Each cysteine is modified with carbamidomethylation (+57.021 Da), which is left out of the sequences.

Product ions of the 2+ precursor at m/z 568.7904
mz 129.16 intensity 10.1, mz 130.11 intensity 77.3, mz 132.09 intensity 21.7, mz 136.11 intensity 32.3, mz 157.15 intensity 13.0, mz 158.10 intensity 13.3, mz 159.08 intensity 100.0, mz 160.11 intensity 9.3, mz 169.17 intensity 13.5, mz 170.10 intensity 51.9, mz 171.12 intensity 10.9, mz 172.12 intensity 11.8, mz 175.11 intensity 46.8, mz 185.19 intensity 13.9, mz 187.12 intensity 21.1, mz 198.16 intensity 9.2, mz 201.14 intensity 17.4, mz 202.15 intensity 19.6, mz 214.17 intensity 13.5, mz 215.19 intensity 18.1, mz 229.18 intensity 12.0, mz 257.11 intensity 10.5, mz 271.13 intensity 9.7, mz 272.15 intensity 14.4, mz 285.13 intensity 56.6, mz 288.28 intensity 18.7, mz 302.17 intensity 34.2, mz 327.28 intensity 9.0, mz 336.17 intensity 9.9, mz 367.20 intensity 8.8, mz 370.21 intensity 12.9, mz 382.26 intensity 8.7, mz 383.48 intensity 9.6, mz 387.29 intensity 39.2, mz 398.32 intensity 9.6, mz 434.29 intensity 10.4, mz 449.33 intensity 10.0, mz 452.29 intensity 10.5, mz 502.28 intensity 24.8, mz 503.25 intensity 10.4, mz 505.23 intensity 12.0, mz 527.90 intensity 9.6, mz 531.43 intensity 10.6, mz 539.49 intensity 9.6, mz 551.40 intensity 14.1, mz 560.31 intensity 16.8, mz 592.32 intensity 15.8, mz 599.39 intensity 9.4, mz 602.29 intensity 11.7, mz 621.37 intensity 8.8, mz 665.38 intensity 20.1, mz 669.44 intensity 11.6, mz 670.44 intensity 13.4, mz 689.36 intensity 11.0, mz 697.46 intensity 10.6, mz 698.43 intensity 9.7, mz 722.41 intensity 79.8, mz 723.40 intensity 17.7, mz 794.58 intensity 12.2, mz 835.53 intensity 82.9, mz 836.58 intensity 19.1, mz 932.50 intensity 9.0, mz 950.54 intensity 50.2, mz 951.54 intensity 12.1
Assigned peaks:
- 175.11: y1
- 288.28: y2
- 387.29: y3
- 502.28: y4
- 665.38: y5
- 722.41: y6
- 835.53: y7
- 950.54: y8
- 302.17: b2
- 157.15: y1-18
- 158.10: y1-17
- 932.50: y8-18
- 136.11: immonium Y
- 503.25: y4 iso1
- 723.40: y6 iso1
- 836.58: y7 iso1
- 951.54: y8 iso1
First choice: WDLGYDVLR
Reliability: almost certain
Calculated mass: 1135.5662 Da
Cleavages seen: 8 of 8
Protein's organism: Mycolicibacterium smegmatis
Neutral mass: 1135.566 Da
Order not fixed by the main ion series: none

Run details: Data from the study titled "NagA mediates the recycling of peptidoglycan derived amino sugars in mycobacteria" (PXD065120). The material is from Mycolicibacterium smegmatis. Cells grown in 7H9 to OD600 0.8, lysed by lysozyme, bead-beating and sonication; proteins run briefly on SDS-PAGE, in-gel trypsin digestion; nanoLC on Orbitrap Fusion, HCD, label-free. Conditions of this sample: material: whole cells; medium: Middlebrook 7H9; time: mid-exponential phase (OD600 0.8); genotype: wild type. Peptides were produced with trypsin as the protease. Mass spectrometer used: Orbitrap Fusion. Fragment tolerance: 0.5 m/z.